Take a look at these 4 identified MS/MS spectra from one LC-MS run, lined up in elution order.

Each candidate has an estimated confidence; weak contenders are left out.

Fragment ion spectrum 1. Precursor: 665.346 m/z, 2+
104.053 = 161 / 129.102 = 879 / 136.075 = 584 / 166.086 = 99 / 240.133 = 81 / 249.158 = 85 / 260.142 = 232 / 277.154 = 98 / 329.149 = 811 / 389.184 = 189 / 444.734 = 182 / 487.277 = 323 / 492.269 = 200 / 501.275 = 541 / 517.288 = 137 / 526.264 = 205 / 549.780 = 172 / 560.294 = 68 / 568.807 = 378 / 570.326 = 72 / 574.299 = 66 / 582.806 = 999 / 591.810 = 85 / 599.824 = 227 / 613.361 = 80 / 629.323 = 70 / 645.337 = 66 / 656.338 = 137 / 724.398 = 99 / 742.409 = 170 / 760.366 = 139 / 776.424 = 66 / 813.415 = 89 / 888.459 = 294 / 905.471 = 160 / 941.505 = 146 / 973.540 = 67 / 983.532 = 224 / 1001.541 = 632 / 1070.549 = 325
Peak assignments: 166.086 y1 +F | 329.149 y2 +Y | 570.326 y4 +KI | 813.415 y6 +QD | 941.505 y7 +K | 1070.549 y8 +E | 599.824 y9^2 +K | 260.142 b2 +MK | 389.184 b3 +E | 645.337 b5 +KQ | 760.366 b6 +D | 888.459 b7 +K | 444.734 b7^2 | 1001.541 b8 +I | 501.275 b8^2 | 582.806 b9^2 +Y | 983.532 b8-H2O | 492.269 b8-H2O^2 | 656.338 precursor-H2O^2 | 249.158 int(IY-CO) | 277.154 int(IY) | 104.053 imm. M | 136.075 imm. Y
Proposed peptide: MKEKQDKIYF (0.99)

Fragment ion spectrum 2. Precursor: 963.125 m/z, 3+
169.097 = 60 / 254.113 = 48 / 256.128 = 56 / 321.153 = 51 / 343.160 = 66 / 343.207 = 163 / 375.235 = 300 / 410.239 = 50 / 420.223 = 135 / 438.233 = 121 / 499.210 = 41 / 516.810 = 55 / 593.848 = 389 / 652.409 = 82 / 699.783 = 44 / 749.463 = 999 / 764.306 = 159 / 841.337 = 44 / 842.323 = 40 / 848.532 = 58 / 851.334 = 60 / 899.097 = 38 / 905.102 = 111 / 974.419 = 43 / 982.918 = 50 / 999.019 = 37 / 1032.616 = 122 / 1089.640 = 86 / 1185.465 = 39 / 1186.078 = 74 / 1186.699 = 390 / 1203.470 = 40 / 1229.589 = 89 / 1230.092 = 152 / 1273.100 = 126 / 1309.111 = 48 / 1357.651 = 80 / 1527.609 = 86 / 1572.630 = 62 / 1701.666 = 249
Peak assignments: 343.207 y3 +PAR | 652.409 y6 +PLV | 749.463 y7 +P | 375.235 y7^2 | 848.532 y8 +V | 1032.616 y10 +PS | 516.810 y10^2 | 1089.640 y11 +G | 1186.699 y12 +P | 593.848 y12^2 | 1186.078 y24^2 | 1229.589 y25^2 +S | 905.102 y28^3 +PAS | 343.160 b4 | 1203.470 b13 | 1572.630 b17 | 1701.666 b18 +E | 851.334 b18^2 | 254.113 b3-H2O | 499.210 b6-H2O | 1185.465 b13-H2O | 842.323 b18-H2O^2 | 169.097 int(PA) | 256.128 int(SPA) | 438.233 int(PGPSV) | 1230.092 y25^2+i
Proposed peptide: SSPASSGSC[Carbamidomethyl]ASHSPSGQEPGPSVPPLVPAR (0.90)

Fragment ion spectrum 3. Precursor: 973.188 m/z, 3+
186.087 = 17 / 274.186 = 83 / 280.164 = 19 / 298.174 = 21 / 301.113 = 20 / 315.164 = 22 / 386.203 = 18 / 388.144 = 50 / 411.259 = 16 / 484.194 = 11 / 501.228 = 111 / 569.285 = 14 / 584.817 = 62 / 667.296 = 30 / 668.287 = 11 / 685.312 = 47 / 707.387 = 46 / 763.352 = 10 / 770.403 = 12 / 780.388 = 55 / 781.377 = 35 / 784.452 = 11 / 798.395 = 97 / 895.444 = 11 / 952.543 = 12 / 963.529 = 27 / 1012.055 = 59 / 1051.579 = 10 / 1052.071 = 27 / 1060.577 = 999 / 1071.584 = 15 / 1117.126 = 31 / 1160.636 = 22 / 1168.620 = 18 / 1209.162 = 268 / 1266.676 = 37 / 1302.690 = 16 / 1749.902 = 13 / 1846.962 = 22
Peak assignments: 274.186 y2 +VR | 1071.584 y10 | 1168.620 y11 +P | 584.817 y11^2 | 963.529 y19^2 | 1012.055 y20^2 +P | 1060.577 y21^2 +P | 1117.126 y22^2 +I | 1160.636 y23^2 +S | 1209.162 y24^2 +P | 1266.676 y25^2 +D | 315.164 b3 +ISN | 386.203 b4 +A | 501.228 b5 +D | 685.312 b7 +PS | 798.395 b8 +I | 895.444 b9 +P | 1749.902 b18 | 1846.962 b19 +P | 1051.579 y21-H2O^2 | 1052.071 y21-NH3^2 | 484.194 b5-NH3 | 667.296 b7-H2O | 668.287 b7-NH3 | 780.388 b8-H2O | 781.377 b8-NH3 | 770.403 a8 | 186.087 int(NA) | 280.164 int(PSI-H2O) | 298.174 int(PSI) | 301.113 int(NAD) | 388.144 int(SNAD)
Proposed peptide: ISNADPSIPPPPRAPAPAPPGTVTQVDVR (0.90)

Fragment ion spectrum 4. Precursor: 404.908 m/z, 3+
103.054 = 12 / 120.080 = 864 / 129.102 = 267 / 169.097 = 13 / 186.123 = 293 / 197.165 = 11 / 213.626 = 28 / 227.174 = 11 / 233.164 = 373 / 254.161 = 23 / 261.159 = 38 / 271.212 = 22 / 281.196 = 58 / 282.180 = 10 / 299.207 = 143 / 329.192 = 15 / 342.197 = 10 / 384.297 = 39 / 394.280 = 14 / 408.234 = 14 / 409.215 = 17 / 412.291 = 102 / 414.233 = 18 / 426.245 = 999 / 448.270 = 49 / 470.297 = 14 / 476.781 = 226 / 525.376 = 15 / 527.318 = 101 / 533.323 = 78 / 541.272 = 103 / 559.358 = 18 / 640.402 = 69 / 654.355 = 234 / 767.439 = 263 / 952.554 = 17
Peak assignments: 329.192 y3 +RGP | 426.245 y4 +P | 213.626 y4^2 | 541.272 y5 +D | 654.355 y6 +L | 767.439 y7 +I | 448.270 y8^2 +K | 952.554 y9 +G | 476.781 y9^2 | 533.323 y10^2 +I | 261.159 b2 +FI | 559.358 b5 +GKI | 408.234 y4-H2O | 409.215 y4-NH3 | 233.164 a2 | 186.123 int(GK) | 227.174 int(IL) | 254.161 int(PR) | 299.207 int(IGK) | 412.291 int(IGKI) | 470.297 int(KILD) | 120.080 imm. F
Proposed peptide: FIGKILDPRGP (0.99)

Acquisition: Sample: Homo sapiens. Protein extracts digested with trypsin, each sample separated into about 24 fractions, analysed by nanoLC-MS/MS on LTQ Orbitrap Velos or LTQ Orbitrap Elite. The fragmentation method was HCD.